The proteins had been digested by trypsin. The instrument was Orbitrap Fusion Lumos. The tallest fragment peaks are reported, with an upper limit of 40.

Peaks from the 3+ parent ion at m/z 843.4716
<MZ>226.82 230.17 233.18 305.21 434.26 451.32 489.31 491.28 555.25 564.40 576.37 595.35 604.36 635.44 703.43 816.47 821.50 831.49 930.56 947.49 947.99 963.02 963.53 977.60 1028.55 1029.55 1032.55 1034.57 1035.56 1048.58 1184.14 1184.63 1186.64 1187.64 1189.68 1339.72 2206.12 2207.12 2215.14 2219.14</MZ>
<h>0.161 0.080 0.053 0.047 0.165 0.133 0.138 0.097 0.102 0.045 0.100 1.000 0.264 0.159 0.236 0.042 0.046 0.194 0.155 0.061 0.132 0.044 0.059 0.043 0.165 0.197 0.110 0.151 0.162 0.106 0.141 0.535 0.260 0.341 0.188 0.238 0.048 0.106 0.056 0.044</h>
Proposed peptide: [TMTpro]-EGIVQVFFDPDRADALK[TMTpro] (very strong)
Mods: a TMTpro tag on the N-terminus and a TMTpro tag on K17
Elemental formula: C103[13C]14H184N24[15N]4O33
Monoisotopic mass: 2527.3932 Da
Error: -0.1 ppm
Share of listed intensity explained: 57%
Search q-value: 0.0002
Measured neutral mass: 2527.393 Da
Order not fixed by the main ion series: F7-D9, P10-D11, A13-D14
Peak assignments:
- 451.32: y1 +K[TMTpro]
- 564.40: y2 +L
- 635.44: y3 +A
- 821.50: y5 +AD
- 977.60: y6 +R
- 489.31: y6(2+)
- 1189.68: y8 +PD
- 595.35: y8(2+)
- 963.02: y14(2+)
- 434.26: b1 +[TMTpro]-E
- 491.28: b2 +G
- 604.36: b3 +I
- 703.43: b4 +V
- 831.49: b5 +Q
- 930.56: b6 +V
- 1339.72: b9 +FFD
- 947.49: b14(2+)
- 576.37: a3
- 555.25: internal-PDRAD
- 305.21: whole tag
- 947.99: b14(2+) M+1
- 963.53: y14(2+) M+1